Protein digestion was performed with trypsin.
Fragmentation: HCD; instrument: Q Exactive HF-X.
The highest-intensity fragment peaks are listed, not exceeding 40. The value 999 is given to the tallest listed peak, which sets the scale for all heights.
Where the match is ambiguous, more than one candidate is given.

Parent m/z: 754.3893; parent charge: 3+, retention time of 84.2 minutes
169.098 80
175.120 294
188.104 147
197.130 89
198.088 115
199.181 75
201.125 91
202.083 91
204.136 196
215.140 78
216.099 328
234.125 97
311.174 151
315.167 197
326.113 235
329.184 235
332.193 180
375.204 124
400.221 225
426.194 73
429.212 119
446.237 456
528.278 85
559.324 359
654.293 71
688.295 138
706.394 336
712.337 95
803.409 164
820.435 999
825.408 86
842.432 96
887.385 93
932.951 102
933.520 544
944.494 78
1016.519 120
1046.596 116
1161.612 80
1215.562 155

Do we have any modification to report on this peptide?
None.

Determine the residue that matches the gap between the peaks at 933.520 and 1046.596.
The difference is 113.076, which corresponds to leucine or isoleucine (L/I), residue mass 113.084.

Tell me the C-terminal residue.
Lysine, symbol K.

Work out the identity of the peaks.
[(204.14, "y(2) +GK"), (332.19, "y(3) +Q"), (446.24, "y(4) +N"), (559.32, "y(5) +L"), (706.39, "y(6) +F"), (820.44, "y(7) +N"), (933.52, "y(8) +I"), (1046.60, "y(9) +L"), (1161.61, "y(10) +D"), (216.10, "b(2) +NT"), (329.18, "b(3) +L"), (400.22, "b(4) +A"), (528.28, "b(5) +Q"), (842.43, "b(9)"), (1215.56, "b(13)"), (315.17, "y(3)-NH3"), (429.21, "y(4)-NH3"), (803.41, "y(7)-NH3"), (198.09, "b(2)-H2O"), (311.17, "b(3)-H2O"), (712.34, "b(8)-NH3"), (825.41, "b(9)-NH3"), (188.10, "a(2)"), (197.13, "int TL-H2O"), (202.08, "int SN"), (215.14, "int TL"), (375.20, "int INF")]

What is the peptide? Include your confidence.
NTLAQSGGLGSNDLINFLNQGK - 99%